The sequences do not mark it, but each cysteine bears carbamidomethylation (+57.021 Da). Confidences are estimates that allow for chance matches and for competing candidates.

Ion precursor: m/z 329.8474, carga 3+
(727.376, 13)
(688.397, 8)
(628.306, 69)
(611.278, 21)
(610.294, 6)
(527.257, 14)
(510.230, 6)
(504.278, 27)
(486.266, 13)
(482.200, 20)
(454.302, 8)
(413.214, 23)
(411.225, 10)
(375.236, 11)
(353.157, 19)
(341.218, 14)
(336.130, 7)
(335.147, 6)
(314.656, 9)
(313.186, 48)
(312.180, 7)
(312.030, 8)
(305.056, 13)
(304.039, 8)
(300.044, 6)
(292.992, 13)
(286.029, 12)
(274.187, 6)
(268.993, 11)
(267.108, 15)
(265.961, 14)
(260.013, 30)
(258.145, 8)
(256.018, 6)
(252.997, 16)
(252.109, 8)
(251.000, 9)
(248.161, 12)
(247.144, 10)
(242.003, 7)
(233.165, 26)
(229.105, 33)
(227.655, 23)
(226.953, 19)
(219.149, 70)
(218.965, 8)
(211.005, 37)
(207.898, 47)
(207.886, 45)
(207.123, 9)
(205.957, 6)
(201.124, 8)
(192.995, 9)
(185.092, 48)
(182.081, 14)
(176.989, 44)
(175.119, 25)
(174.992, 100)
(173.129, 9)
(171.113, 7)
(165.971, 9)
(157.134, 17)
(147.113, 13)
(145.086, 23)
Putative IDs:
  LFVTNHEK [0.99]
Mass error: +1.9 ppm
Backbone bonds with an ion: 5 of 7
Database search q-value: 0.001
Protein match: Mannose-binding protein A (Mbl1, P39039)
Organism: Mus musculus
Order taken from the database: L1-F2, H6-E7
Explained peaks: y1 at 147.113, y3 at 413.214, y4 at 527.257, y5 at 628.306, y5++ at 314.656, y6 at 727.376, y2-H2O at 258.145, y4-NH3 at 510.230, y5-H2O at 610.294, y5-NH3 at 611.278, a2 at 233.165

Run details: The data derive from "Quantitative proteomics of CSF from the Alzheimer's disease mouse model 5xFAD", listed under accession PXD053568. Material from Mus musculus was analysed. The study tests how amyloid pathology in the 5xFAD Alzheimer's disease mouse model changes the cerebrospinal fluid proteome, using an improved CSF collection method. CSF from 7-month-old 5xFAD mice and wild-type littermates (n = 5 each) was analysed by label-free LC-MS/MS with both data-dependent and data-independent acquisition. Sample details: material: cerebrospinal fluid. Enzyme: trypsin. Fragmentation was carried out by HCD, with Q Exactive HF as the instrument.